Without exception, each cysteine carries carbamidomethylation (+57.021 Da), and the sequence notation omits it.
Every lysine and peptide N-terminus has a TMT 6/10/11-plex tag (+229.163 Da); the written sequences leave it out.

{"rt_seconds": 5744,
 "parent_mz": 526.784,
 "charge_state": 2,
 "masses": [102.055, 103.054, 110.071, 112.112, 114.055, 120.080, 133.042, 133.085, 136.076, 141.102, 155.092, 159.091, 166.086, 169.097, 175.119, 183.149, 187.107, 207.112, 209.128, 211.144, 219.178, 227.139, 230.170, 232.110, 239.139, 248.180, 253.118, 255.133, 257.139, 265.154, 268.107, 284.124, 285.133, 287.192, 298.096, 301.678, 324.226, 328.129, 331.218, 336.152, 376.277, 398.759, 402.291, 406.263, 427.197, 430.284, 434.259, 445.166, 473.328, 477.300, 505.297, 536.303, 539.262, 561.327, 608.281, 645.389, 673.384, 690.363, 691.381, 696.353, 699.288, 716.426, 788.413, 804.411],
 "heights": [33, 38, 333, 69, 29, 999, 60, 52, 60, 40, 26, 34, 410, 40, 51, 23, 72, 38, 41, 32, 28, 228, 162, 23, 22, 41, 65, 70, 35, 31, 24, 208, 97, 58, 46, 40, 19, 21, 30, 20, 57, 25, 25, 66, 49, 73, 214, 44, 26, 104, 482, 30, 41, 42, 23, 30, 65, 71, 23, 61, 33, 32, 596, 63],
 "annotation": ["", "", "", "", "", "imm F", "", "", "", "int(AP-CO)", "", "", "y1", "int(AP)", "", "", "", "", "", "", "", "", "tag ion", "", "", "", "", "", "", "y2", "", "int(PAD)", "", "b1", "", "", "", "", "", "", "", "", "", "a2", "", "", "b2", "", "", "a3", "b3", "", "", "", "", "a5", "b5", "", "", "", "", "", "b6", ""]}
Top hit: GFAPADVF
Match probability: 98%
Also possible: none found
Modified residues: only the fixed ones
Monoisotopic mass: 1051.5541 Da
Share of listed intensity explained: 58%
Bond coverage: 6 of 7
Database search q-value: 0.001

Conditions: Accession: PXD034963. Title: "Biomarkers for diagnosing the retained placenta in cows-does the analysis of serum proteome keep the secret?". The analysed material came from Bos taurus. Sample conditions: material: serum; time: 12-24 h after calving; mixed groups: retained placenta and physiologic puerperium samples plus pooled internal standard. Proteolysis: trypsin. The instrument was Q Exactive.